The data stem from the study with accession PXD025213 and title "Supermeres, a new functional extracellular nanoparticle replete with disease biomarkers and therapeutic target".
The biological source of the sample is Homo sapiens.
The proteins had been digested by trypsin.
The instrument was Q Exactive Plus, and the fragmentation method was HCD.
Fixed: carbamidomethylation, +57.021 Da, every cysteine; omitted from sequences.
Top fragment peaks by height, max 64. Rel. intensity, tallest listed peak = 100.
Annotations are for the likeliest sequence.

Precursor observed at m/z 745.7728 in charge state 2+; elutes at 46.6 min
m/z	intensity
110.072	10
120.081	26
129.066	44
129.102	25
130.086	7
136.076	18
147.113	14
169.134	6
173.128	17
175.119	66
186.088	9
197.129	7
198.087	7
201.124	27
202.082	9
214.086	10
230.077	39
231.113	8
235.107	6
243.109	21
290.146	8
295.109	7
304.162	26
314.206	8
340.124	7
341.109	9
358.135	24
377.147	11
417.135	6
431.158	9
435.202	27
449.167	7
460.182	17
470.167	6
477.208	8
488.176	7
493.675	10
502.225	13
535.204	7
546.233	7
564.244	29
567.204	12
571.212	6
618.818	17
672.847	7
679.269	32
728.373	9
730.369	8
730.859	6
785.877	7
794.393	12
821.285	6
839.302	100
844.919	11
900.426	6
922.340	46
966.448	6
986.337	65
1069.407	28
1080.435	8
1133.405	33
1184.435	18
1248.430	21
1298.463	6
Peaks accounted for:
  120.081 imm F
  129.066 b2
  175.119 y1
  186.088 int. AN
  202.082 int. ND-CO
  230.077 int. ND
  243.109 b3
  295.109 int. FM[Oxidation]
  304.162 y2
  340.124 b4-H2O
  341.109 b4-NH3
  358.135 b4
  377.147 int. NDF
  435.202 y3
  488.176 b5-NH3
  493.675 y7 2+
  535.204 y8-CH4SO 2+
  546.233 y4-H2O
  564.244 y4
  567.204 y8 2+
  679.269 y5
  821.285 y6-H2O
  839.302 y6
  922.340 y7-CH4SO
  986.337 y7
  1069.407 y8-CH4SO
  1133.405 y8
  1184.435 y9-CH4SO
  1248.430 y9
Best candidate: GANDFM[Oxidation]CDEMER
Reliability: 99%
Lower-ranked matches: none found
Molecular formula: C57H87N17O24S3
Explained intensity: 68%
Bond coverage: 10 of 11
Source protein: T-complex protein 1 subunit alpha (TCP1, P17987)
Location: 379-390
Order not fixed by the main ion series: G1-A2